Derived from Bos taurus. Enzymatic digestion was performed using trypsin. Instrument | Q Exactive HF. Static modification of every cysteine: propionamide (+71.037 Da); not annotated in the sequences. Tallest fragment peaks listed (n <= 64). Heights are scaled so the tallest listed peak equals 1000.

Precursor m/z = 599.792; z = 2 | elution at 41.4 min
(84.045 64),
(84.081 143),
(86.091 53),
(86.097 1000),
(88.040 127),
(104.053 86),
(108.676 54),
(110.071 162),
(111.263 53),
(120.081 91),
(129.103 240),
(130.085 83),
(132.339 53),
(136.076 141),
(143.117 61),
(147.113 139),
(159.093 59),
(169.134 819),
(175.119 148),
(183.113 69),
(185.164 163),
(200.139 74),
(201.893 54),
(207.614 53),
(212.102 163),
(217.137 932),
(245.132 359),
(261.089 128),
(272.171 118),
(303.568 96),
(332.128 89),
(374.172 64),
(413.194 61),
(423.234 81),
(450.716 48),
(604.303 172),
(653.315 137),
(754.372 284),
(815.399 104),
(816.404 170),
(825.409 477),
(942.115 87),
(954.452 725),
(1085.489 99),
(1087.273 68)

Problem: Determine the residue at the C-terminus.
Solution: The residue is arginine (R).

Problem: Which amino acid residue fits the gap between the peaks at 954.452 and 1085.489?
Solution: The interval measures 131.037 and matches methionine (M), residue mass 131.040.

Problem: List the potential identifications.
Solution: LMEATTEFTR, almost certain, 99%

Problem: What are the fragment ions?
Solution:
84.05,imm E-H2O
86.10,imm L/I
104.05,imm M
120.08,imm F
175.12,y1
217.14,a2
245.13,b2
261.09,internal-ME
332.13,internal-MEA
374.17,b3
423.23,y3
754.37,y6
825.41,y7
954.45,y8
1085.49,y9

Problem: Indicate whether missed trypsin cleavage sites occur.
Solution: None.

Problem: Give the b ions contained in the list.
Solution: b2 and b3.

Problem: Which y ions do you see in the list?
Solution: y1, y3, y6, y7, y8 and y9.